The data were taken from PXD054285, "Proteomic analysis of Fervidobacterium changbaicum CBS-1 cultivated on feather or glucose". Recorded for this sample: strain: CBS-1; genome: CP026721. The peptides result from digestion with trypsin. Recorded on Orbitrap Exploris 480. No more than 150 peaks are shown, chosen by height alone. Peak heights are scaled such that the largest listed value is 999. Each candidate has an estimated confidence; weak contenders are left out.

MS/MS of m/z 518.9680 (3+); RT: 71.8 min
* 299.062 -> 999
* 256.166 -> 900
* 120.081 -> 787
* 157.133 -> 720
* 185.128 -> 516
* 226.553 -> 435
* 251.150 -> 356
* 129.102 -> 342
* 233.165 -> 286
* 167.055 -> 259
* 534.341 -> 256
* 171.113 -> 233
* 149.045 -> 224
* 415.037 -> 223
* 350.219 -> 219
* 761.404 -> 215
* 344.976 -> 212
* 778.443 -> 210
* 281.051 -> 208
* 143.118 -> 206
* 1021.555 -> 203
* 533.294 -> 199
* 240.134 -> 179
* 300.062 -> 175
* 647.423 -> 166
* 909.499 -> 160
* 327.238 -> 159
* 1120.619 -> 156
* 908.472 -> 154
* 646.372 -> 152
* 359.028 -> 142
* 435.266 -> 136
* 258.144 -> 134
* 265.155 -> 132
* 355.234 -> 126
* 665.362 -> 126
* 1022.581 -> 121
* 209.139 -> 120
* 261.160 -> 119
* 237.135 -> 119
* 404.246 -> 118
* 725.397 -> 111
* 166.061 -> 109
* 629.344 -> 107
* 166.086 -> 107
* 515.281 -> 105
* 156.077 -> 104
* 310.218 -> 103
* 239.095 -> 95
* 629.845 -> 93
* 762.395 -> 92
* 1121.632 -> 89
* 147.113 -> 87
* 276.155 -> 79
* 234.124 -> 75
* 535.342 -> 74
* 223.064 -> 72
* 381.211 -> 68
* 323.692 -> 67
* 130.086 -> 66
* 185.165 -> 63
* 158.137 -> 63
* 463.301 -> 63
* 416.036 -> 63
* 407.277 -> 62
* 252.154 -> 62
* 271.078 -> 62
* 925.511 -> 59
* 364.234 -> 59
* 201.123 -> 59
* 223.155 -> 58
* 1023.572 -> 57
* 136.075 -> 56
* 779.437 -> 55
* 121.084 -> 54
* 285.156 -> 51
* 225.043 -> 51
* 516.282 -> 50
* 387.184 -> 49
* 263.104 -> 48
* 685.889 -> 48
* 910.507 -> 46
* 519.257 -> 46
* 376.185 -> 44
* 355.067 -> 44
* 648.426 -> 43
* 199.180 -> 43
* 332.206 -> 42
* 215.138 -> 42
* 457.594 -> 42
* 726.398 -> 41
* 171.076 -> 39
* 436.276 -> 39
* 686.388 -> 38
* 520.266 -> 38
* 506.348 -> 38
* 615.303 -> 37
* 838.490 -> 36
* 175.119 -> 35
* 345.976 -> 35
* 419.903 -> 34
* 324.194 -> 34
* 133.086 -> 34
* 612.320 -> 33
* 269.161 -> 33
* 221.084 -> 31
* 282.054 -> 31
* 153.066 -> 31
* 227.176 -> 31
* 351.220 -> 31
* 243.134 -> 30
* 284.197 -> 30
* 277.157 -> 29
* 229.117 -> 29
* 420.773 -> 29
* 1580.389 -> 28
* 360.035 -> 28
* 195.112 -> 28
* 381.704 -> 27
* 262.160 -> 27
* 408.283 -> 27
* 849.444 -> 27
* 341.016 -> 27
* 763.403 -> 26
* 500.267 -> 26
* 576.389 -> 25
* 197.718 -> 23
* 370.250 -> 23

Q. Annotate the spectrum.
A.
ion	m/z
y1	147.113
y2	276.155
y3	404.246
y4	533.294
y5	646.372
y5 2+	323.692
y6	761.404
y6 2+	381.211
y7	908.472
y8	1021.555
y9	1120.619
y10 2+	629.344
y11 2+	685.889
y11 3+	457.594
b2	185.128
b4	435.266
b5	534.341
b6	647.423
y1-H2O	129.102
y1-NH3	130.086
y2-H2O	258.144
y4-H2O	515.281
a2	157.133
a4	407.277
a5	506.348
int LHV	350.219
int ILH	364.234
int LFD	376.185
int EKE	387.184
int ILHV	463.301
immonium F	120.081
immonium F isotope	121.084
a2 isotope	158.137
y2 isotope	277.157
y5 2+ isotope	324.194
int LHV isotope	351.220
a4 isotope	408.283
y4-H2O isotope	516.282
b5 isotope	535.342
y10 2+ isotope	629.845
b6 isotope	648.426
y11 2+ isotope	686.388
y9 isotope	1121.632

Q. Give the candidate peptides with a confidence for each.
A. AILHVLFDLEKEK
Assignment confidence: 99%